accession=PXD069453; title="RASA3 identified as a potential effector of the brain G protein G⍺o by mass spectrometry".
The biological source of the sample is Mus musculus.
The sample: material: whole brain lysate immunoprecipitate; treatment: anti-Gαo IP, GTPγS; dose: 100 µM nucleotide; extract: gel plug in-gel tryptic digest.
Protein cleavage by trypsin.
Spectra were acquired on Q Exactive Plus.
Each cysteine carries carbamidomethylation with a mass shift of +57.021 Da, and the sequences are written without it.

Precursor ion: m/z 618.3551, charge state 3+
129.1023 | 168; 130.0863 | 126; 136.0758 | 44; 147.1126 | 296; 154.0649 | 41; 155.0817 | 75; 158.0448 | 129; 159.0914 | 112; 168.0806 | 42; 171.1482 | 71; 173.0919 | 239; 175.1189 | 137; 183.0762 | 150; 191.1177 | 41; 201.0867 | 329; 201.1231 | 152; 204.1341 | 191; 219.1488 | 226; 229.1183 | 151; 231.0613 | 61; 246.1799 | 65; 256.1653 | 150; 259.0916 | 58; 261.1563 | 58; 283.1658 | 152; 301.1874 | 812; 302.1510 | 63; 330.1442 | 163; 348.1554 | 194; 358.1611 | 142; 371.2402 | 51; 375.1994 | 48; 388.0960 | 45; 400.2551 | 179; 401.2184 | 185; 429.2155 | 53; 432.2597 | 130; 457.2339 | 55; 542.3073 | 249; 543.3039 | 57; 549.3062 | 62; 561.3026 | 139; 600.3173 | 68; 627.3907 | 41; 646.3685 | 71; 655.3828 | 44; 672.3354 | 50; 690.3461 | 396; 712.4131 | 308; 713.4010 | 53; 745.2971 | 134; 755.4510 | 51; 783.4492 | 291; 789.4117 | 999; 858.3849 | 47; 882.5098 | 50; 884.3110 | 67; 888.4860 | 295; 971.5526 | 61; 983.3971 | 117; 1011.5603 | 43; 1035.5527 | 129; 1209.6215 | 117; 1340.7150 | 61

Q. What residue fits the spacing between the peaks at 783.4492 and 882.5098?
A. For a gap of 99.0606, the match is valine (V), with residue mass 99.0684.

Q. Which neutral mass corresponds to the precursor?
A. 1852.043 Da, i.e. (m/z − 1.00728) × 3.

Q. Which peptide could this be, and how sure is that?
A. RGSALGIGAVEESLIVPGK (99%)

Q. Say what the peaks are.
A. {"147.1126": "y(1)", "204.1341": "y(2)", "301.1874": "y(3)", "400.2551": "y(4)", "971.5526": "y(9)", "542.3073": "b(6)", "655.3828": "b(7)", "712.4131": "b(8)", "783.4492": "b(9)", "882.5098": "b(10)", "1011.5603": "b(11)", "1340.7150": "b(14)", "129.1023": "y(1)-H2O", "130.0863": "y(1)-NH3", "1209.6215": "b(13)-H2O", "627.3907": "a(7)", "755.4510": "a(9)", "358.1611": "int(VEE)"}

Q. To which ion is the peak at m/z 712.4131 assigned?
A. Identity of m/z 712.4131: b(8) - the first 8 residues (RGSALGIG), charge 1+.

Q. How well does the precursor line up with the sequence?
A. Against the calculated m/z of 618.3545, the error is +0.9 ppm.

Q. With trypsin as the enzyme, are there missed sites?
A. Cleavage did not occur after R1; the total is 1.